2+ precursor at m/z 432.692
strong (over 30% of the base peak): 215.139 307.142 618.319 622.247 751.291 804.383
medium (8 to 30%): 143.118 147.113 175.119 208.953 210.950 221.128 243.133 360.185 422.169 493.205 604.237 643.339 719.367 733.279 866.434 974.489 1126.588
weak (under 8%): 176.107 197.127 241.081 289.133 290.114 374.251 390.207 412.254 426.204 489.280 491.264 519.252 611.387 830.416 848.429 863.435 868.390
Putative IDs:
- IEEADC[Carbamidomethyl]K (99%)
Explained intensity: 56%
Cleavages seen: 6 of 6
Protein match: Complement component C6 (C6, P13671)
Protein positions: 135-141
Order taken from the database: none
Peak identities: 147.113 -> y1; 307.142 -> y2; 422.169 -> y3; 493.205 -> y4; 622.247 -> y5; 751.291 -> y6; 243.133 -> b2; 289.133 -> y2-18; 290.114 -> y2-17; 604.237 -> y5-18; 733.279 -> y6-18; 215.139 -> a2

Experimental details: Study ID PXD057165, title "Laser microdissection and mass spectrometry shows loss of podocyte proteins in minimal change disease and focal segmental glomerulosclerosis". Sampled organism(s): Homo sapiens. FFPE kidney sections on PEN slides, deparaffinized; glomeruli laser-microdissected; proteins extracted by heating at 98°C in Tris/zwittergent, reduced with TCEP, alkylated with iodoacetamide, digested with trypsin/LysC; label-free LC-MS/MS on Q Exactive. Sample conditions: material: kidney glomeruli (laser-microdissected, FFPE biopsy); clinical group: membranous nephropathy. The enzyme used for digestion was trypsin. Data acquired on Q Exactive.